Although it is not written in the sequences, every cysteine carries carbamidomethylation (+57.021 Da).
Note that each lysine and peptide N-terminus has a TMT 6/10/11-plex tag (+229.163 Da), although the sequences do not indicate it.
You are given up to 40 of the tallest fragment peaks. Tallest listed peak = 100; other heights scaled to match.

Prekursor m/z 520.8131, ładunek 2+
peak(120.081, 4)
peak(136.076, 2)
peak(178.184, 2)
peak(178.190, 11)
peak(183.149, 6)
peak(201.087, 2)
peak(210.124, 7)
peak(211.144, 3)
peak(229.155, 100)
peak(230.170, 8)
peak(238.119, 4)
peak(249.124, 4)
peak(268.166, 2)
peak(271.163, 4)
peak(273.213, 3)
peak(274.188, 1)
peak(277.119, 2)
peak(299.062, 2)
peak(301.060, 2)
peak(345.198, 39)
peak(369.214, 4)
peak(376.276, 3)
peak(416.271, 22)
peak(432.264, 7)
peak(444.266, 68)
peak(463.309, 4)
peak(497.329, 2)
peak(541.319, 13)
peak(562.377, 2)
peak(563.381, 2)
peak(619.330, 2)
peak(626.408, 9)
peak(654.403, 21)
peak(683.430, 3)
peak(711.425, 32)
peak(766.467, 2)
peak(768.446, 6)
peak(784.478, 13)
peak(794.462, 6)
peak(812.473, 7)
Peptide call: DVPLGTPL
ID confidence: 99%
Other possibilities: -
Mods: only the fixed ones
Calculated monoisotopic mass: 1039.6117 Da
Error: -0.0 ppm
Backbone bonds with an ion: 6 of 7
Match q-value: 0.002
From protein: Dihydrolipoyllysine-residue acetyltransferase component of pyruvate dehydrogenase complex, mitochondrial (DLAT, P10515)
Location: 283-290
Species: Homo sapiens
Specificity: one end was not made by the enzyme
Residues the ladder does not order: P7-L8
Peak assignments: {"211.144": "y2-H2O", "229.155": "y2", "230.170": "tag ion", "268.166": "internal PLG", "345.198": "b1", "369.214": "y4-H2O", "416.271": "a2", "444.266": "b2", "541.319": "b3", "626.408": "a4", "654.403": "b4", "683.430": "a5", "711.425": "b5", "784.478": "a6", "794.462": "b6-H2O", "812.473": "b6"}

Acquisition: The origin of the sample is Homo sapiens. Micro-dissected arteriolar rings lysed in urea/thiourea/CHAPS buffer, FASP tryptic digestion, TMT 10-plex labelling, pooled, high-pH reverse-phase offline fractionation, low-pH nano-LC-MS/MS with data-dependent top-15 HCD on Orbitrap. The proteins had been digested by trypsin. The measurements used Q Exactive as the mass spectrometer and HCD for fragmentation.